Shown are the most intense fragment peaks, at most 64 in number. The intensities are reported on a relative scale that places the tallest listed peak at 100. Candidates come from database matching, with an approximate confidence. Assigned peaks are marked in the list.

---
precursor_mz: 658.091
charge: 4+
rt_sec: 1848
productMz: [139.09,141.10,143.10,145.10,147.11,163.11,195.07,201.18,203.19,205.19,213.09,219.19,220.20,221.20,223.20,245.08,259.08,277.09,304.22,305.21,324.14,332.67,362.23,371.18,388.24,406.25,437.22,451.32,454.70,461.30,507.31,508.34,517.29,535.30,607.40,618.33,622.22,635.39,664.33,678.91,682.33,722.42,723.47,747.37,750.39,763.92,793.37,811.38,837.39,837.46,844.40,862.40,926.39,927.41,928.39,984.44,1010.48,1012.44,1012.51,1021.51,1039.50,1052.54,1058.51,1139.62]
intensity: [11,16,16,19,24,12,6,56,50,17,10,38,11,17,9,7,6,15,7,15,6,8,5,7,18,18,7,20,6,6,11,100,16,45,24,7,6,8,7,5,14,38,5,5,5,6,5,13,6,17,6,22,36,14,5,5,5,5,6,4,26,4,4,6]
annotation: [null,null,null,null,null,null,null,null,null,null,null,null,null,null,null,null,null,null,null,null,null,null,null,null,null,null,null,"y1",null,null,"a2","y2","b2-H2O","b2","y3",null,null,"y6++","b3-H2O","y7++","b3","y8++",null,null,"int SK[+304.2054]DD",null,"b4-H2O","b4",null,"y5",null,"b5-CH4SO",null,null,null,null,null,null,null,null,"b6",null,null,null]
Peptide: [+304.2054]-TEM[+15.9949]EDLM[+15.9949]SSK[+304.2054]DDVGK[+304.2054] (prob. 0.99)
PTMs: an iTRAQ 8-plex tag on the N-terminus, oxidation on M3, oxidation on M7, an iTRAQ 8-plex tag on K10 and an iTRAQ 8-plex tag on K15; Intensity explained: 40%; Protein match: Myosin-9 (MYH9, P35579); Organism: Homo sapiens; Stretches of unproven order: T1-E2, D5-L6

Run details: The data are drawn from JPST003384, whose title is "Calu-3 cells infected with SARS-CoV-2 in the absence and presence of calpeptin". The sample was sourced from Homo sapiens. Enzymatic digestion was performed using trypsin. Recorded on TripleTOF 5600.